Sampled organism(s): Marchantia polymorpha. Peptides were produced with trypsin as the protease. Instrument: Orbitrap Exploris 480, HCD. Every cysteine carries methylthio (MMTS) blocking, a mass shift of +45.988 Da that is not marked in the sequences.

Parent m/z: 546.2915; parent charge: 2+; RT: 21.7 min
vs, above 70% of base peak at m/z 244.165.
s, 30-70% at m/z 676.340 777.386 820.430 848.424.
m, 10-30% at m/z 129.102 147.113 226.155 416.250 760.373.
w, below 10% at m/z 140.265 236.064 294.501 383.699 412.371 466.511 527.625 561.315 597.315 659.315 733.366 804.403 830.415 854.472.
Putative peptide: RYVAADTAPK
Assignment confidence: 0.90
Mods: none | Calculated monoisotopic mass: 1090.5771 Da | Error: -7.9 ppm | Cleavages seen: 5 of 9 | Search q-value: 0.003 | Protein match: U3 small nucleolar ribonucleoprotein protein MPP10 (MARPO_0077s0037, A0A2R6WLH2) | Protein positions: 404-413 | Organism: Marchantia polymorpha | Observed mass: 1090.568 Da
Fragment matches: y1 147.113 | y2 244.165 | y4 416.250 | b5 561.315 | b6 676.340 | b7 777.386 | b8 848.424 | y1-H2O 129.102 | y2-H2O 226.155 | b6-NH3 659.315 | b8-H2O 830.415 | a8 820.430